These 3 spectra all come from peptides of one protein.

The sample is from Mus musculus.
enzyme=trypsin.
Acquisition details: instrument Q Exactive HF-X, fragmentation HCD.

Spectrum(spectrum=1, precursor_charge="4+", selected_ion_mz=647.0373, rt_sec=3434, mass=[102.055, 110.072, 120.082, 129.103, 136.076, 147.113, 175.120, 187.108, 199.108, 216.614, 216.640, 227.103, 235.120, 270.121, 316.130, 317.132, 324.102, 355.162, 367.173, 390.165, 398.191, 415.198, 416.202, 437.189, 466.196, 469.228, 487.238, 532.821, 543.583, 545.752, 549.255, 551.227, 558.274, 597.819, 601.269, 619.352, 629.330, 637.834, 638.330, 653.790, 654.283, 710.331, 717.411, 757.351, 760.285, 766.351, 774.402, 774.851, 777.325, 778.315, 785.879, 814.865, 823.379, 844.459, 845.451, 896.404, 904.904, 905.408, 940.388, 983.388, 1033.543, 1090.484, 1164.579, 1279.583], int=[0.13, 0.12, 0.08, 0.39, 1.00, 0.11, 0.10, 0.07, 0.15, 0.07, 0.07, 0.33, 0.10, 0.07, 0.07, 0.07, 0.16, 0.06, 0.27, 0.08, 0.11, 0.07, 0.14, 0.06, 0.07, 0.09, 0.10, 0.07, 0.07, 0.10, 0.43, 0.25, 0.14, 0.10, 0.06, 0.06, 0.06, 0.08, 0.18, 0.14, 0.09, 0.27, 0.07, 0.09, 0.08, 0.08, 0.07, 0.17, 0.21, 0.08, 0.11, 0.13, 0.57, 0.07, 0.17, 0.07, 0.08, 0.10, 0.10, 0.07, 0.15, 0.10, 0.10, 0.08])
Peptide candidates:
  YC(+57.02)LNPEYPELSEPTHNHHPHN	99%
Fragment matches: imm(Y) (136.076); y_14^2 (823.379); y_14^3 (549.255); internal-PE (227.103); y_3 (367.173); y_12^2 (710.331); b_4 (551.227); b_6 (777.325); y_13^2 (774.851); b_2 (324.102); internal-PT (199.108); y_11^2 (653.790); y_14-NH3^2 (814.865); imm(E) (102.055); imm(H) (110.072); y_15^2 M+1 (905.408); b_7 (940.388); y_9^2 (545.752); internal-HP (235.120); internal-PEY (390.165); y_15^2 (904.904); y_2 (270.121); y_15-NH3^2 (896.404); y_10-H2O^2 (601.269); b_3 (437.189)

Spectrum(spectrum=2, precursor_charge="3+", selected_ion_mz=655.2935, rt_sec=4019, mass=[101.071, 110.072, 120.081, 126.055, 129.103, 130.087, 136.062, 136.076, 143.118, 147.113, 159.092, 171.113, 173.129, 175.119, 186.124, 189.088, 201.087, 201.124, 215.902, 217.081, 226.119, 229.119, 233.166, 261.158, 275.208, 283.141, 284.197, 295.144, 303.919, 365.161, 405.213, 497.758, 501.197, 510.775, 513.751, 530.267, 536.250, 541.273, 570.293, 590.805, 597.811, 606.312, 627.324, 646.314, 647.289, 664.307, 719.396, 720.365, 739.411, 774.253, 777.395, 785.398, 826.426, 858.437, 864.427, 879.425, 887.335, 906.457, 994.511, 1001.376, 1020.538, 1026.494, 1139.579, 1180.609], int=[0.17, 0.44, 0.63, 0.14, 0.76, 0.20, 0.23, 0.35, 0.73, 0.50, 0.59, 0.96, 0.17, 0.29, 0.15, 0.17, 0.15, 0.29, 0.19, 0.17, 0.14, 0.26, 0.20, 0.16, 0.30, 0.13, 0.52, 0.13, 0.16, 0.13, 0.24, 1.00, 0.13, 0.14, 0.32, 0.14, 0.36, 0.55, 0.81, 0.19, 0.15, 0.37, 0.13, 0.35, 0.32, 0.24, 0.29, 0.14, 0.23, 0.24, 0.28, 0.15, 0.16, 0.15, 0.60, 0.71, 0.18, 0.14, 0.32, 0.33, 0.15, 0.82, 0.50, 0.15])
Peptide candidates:
  MEHC(+57.02)DTLNVSLQMGSNK	99%
Fragment matches: y_1-H2O (129.103); y_8 (864.427); y_1 (147.113); imm(H) (110.072); y_5 (536.250); b_8 (1001.376); y_6-NH3 (647.289); y_7 (777.395); y_6 (664.307); b_6 (774.253); y_4 (405.213); y_1-NH3 (130.087); b_7 (887.335); imm(Q) (101.071); y_2 (261.158); y_10-H2O^2 (530.267); b_8^2 (501.197)

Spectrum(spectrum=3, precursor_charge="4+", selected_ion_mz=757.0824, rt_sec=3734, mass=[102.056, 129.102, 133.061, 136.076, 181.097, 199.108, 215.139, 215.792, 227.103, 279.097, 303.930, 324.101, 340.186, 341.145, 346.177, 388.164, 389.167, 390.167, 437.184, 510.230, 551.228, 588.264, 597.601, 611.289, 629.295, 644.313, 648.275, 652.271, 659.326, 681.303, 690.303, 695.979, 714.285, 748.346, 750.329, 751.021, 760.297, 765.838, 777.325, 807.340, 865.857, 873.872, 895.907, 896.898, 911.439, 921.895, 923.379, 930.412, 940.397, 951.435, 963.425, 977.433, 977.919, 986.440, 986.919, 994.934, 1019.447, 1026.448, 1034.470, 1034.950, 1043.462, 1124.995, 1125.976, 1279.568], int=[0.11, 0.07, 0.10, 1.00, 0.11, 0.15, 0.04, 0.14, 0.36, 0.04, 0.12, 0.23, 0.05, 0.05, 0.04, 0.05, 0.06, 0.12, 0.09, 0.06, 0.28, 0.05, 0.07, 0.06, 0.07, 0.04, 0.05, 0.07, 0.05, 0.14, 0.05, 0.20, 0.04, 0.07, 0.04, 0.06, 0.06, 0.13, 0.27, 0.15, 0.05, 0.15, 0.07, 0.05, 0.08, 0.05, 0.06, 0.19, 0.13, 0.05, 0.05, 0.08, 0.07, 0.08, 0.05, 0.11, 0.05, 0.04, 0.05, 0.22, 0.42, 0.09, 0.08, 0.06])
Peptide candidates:
  YC(+57.02)LNPEYPELSEPTHNHHPHNYYN	99%
Fragment matches: imm(Y) (136.076); y_17^2 (1043.462); internal-PE (227.103); b_4 (551.228); b_6 (777.325); b_2 (324.101); y_17-NH3^2 (1034.950); y_17^3 (695.979); y_15^2 (930.412); y_6 (807.340); internal-PT (199.108); y_14^2 (873.872); b_7 (940.397); y_12^2 (765.838); internal-PEY (390.167); internal-PT-H2O (181.097); y_16^2 (994.934); imm(E) (102.056); y_1 (133.061); y_18^2 (1124.995); b_3 (437.184); b_10 (1279.568); b_6-NH3 (760.297); internal-HNH (389.167); y_17-H2O^2 (1034.470); internal-NPE (341.145); b_5 (648.275); internal-C(+57.02)LN (388.164); y_15-NH3^2 (921.895); internal-PEL (340.186); y_18^3 (750.329); y_2-NH3 (279.097)

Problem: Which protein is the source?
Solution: Calponin-1 (Cnn1, Q08091).

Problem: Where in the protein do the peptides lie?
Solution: MEHCDTLNVSLQMGSNK (235-251), YCLNPEYPELSEPTHNHHPHN (272-292), YCLNPEYPELSEPTHNHHPHNYYN (272-295).

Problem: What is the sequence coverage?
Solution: 14% (41 of 297 residues).